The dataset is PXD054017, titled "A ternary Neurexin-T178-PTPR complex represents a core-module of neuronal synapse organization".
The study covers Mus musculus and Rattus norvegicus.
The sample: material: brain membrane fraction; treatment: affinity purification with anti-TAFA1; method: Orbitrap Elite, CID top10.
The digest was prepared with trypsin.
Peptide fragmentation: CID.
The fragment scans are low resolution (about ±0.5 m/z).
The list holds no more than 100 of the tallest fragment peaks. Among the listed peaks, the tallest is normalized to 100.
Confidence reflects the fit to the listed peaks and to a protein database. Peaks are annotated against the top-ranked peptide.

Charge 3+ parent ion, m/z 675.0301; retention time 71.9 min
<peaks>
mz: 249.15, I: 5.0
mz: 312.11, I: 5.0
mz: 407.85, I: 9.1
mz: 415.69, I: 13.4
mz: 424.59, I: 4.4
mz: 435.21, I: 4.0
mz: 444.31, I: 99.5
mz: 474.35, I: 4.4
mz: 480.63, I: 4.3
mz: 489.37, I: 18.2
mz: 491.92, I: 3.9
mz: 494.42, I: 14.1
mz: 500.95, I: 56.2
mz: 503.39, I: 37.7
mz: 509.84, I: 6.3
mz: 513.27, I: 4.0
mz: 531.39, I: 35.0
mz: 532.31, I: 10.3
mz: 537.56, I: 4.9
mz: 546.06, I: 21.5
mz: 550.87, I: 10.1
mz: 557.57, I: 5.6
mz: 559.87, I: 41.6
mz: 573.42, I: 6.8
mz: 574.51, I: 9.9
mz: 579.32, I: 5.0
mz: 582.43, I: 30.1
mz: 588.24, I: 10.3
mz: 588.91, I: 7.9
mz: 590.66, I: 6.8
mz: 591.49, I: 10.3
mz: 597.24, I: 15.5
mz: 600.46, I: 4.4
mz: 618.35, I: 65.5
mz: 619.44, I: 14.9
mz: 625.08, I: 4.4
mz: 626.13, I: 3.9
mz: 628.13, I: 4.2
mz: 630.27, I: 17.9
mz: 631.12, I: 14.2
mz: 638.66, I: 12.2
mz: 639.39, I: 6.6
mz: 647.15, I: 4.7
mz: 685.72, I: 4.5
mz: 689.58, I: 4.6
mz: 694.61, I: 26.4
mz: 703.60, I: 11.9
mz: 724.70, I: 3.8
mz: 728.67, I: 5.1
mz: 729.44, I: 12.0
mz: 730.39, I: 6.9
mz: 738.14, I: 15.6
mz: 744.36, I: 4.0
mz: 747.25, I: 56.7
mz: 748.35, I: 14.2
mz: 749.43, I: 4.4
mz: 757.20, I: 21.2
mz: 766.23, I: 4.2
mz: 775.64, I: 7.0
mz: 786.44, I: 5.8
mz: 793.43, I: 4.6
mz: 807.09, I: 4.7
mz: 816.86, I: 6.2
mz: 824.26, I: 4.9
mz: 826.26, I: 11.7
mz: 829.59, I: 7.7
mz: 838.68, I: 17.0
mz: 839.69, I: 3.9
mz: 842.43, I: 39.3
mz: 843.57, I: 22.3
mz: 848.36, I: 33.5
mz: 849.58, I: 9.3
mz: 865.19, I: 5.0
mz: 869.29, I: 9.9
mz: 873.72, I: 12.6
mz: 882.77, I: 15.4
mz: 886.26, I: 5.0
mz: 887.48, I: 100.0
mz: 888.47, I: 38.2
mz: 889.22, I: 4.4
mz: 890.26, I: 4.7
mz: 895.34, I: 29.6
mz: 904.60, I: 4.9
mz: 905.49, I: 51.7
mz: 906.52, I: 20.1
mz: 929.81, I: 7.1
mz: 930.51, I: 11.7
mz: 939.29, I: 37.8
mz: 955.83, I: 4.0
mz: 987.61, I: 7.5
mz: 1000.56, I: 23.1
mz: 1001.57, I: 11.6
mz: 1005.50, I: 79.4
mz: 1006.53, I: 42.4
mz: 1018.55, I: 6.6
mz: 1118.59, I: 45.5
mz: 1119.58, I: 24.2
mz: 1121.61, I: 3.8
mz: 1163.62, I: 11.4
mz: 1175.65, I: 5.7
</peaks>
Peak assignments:
312.11 → b3-18
474.35 → y4
503.39 → b8^2
509.84 → y10^2
531.39 → y5
532.31 → y5 13C
550.87 → b9-18^2
559.87 → b9^2
588.24 → b10^2
591.49 → y11^2
600.46 → y6-18
618.35 → y6
619.44 → y6 13C
630.27 → b5
703.60 → b12^2
729.44 → b6 or y7-18
747.25 → b13^2 or y7
826.26 → b15^2
842.43 → b7
843.57 → b7 13C
848.36 → y8
882.77 → b16^2
905.49 → y9
906.52 → y9 13C
939.29 → b17^2
1000.56 → y10-18
1001.57 → y10-18 13C
1005.50 → b8
1006.53 → b8 13C
1018.55 → y10
1118.59 → b9
1119.58 → b9 13C
1163.62 → y11-18
1175.65 → b10
Peptide call: DTLYHVLYIGTESGTILK - very strong, 99%
Formula: C93H147N21O29; Calculated monoisotopic mass: 2022.0674 Da; Matched intensity: 50%; Measured neutral mass: 2022.068 Da; Residues whose order the peaks leave open: D1-H5, V6-L7, T11-E12